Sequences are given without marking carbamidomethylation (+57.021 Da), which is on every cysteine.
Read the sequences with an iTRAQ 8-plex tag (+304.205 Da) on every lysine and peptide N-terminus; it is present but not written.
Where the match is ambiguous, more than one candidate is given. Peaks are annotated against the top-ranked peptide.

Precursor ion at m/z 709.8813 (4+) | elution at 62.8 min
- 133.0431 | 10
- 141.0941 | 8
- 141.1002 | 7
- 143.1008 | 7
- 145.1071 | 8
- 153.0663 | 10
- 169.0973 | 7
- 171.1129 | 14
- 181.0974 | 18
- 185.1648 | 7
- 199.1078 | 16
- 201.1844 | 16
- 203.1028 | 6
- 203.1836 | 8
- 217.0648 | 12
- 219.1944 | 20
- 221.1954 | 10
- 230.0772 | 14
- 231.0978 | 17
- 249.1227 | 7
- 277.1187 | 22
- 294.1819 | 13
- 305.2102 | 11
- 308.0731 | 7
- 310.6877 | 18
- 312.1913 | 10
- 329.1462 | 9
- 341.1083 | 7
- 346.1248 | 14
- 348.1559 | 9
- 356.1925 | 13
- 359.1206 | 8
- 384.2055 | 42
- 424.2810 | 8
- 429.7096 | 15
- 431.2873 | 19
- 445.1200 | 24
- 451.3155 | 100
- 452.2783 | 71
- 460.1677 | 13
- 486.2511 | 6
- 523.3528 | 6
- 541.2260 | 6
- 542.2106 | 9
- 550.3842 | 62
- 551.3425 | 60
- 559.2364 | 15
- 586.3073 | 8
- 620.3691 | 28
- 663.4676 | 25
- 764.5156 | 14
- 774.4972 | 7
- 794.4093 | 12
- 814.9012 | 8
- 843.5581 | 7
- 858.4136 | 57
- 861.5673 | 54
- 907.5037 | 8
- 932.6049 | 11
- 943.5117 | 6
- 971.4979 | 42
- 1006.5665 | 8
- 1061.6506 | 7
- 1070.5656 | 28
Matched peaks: y1+ = 451.3155 | y2+ = 550.3842 | y3+ = 663.4676 | y4+ = 764.5156 | y5+ = 861.5673 | y5++ = 431.2873 | y6+ = 932.6049 | y7+ = 1061.6506 | b1+ = 452.2783 | b2+ = 551.3425 | b4+ = 858.4136 | b5+ = 971.4979 | b6+ = 1070.5656 | y5-H2O+ = 843.5581 | b4-CH4SO+ = 794.4093 | b5-CH4SO+ = 907.5037 | b6-CH4SO+ = 1006.5665 | a1+ = 424.2810 | a2+ = 523.3528 | a5+ = 943.5117 | int AP-CO = 141.1002 | int AP = 169.0973 | int PT-CO = 171.1129 | int PT-H2O = 181.0974 | int PT = 199.1078 | int TE-CO = 203.1028 | int DN = 230.0772 | int TE = 231.0978 | int FE-CO = 249.1227 | int FE = 277.1187 | int PTL-H2O = 294.1819 | int CM(ox) = 308.0731 | int PTL = 312.1913 | int DNV = 329.1462 | int EDN-H2O = 341.1083 | int TED = 346.1248 | int FEA = 348.1559 | int EDN = 359.1206 | int TEDN = 460.1677 | imm C(cam) = 133.0431 | whole tag = 305.2102
Peptide call: FVCM(ox)LVTEDNVFEAPTLVK [99%]
Modified residues: oxidation on M4; Molecular formula: C114[13C]14H206N28[15N]2O37S2; Monoisotopic mass: 2835.5012 Da; Error: -1.8 ppm; Matched intensity: 73%; Bonds covered: 12 of 18; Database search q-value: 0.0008; Source protein: CD166 antigen (Alcam, O35112); Measured neutral mass: 2835.496 Da; Stretches of unproven order: C3-M4, T7-F12

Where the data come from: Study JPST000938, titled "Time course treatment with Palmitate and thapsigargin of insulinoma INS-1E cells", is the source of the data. Material from Rattus rattus was analysed. Conditions of this sample: material: INS-1E insulinoma cells; strain: INS-1E. Protease for the digest: trypsin. Fragment spectra were generated by HCD and measured on LTQ Orbitrap Velos.